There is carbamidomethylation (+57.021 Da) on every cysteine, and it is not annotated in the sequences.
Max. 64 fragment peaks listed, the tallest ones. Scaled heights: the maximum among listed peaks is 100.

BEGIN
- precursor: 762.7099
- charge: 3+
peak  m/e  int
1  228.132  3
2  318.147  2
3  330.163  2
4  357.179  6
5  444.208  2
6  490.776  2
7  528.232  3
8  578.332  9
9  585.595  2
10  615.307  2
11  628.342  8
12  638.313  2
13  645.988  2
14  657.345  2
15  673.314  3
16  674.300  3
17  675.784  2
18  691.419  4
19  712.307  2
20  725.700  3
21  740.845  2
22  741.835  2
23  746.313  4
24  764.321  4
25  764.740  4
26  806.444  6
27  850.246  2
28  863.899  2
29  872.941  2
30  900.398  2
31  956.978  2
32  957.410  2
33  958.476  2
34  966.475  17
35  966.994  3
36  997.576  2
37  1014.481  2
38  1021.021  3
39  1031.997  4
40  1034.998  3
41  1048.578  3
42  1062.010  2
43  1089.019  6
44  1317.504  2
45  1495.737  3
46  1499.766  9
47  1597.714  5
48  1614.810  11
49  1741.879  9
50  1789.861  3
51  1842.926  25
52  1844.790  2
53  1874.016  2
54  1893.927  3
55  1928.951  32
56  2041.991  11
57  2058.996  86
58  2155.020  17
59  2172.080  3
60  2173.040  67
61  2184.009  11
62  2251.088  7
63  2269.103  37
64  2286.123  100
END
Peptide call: INESTQNWHQLEN(deam)IGNFIK
Est. probability: 99%
Mods: deamidation on N13
Theoretical neutral mass: 2285.1077 Da
Precursor error: +0.1 ppm
Backbone bonds with an ion: 12 of 18
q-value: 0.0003
Protein: Calponin-1 (CNN1, P51911)
Location: 75-93
Neutral mass: 2285.108 Da
Ions assigned:
y5+: 578.332
y6+: 691.419
y7+: 806.444
y9+: 1048.578
y11++: 657.345
y12+: 1499.766
y14+: 1741.879
y15+: 1842.926
y17+: 2058.996
y18+: 2173.040
b2+: 228.132
b3+: 357.179
b4+: 444.208
b6+: 673.314
b12++: 740.845
y16-NH3++: 956.978
y17-NH3+: 2041.991
y18-H2O+: 2155.020
b5-NH3+: 528.232
b18-NH3++: 1062.010
p+: 2286.123

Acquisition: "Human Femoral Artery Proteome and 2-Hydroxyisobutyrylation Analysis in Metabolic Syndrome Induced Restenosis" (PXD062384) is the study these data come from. The specimen is from Homo sapiens. Protein cleavage by trypsin. Mass spectrometer: timsTOF Pro. Processing: isotope clusters collapsed and converted to charge 1; other peaks left as measured.